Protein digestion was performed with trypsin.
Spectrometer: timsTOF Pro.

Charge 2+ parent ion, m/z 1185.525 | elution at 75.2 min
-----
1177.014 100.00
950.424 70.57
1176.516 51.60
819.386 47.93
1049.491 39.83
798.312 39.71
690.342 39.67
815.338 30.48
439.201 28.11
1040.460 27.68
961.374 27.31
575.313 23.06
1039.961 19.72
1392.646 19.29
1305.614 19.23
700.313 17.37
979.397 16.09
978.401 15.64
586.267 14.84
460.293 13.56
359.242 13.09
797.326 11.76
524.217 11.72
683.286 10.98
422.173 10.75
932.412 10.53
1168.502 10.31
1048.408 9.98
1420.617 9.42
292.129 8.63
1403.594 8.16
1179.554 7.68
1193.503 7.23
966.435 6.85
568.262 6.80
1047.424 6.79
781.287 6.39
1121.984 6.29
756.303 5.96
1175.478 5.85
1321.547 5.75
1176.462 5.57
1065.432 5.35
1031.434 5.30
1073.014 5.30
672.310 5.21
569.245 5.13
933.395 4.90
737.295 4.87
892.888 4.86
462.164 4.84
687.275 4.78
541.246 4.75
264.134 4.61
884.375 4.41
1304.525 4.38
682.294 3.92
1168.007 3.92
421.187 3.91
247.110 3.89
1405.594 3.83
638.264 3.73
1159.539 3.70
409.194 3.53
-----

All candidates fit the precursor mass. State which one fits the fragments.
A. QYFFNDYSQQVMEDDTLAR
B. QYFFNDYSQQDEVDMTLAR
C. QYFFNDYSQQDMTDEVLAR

Candidate A: QYFFNDYSQQVMEDDTLAR.

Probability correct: 99%
Identified fragments:
264.134 a2
292.129 b2
359.242 y3
421.187 b3-H2O
422.173 b3-NH3
439.201 b3
460.293 y4
524.217 internal FFND
568.262 b4-H2O
569.245 b4-NH3
575.313 y5
586.267 b4
672.310 a5
682.294 b5-H2O
683.286 b5-NH3
690.342 y6
700.313 b5
797.326 b6-H2O
798.312 b6-NH3
815.338 b6
819.386 y7
884.375 y15-NH3^2+
892.888 y15^2+
932.412 y8-H2O
933.395 y8-NH3
950.424 y8
961.374 b7-NH3
966.435 y16^2+
978.401 b7
979.397 b7 M+1
1031.434 y17-NH3^2+
1039.961 y17^2+
1040.460 y17^2+ M+1
1047.424 b8-H2O
1048.408 b8-NH3
1049.491 y9
1065.432 b8
1159.539 y10-H2O
1175.478 b9-H2O
1176.462 b9-NH3
1176.516 p-H2O^2+
1177.014 p-NH3^2+
1193.503 b9
1304.525 b10-NH3
1305.614 y11
1321.547 b10
1392.646 y12
1403.594 b11-NH3
1420.617 b11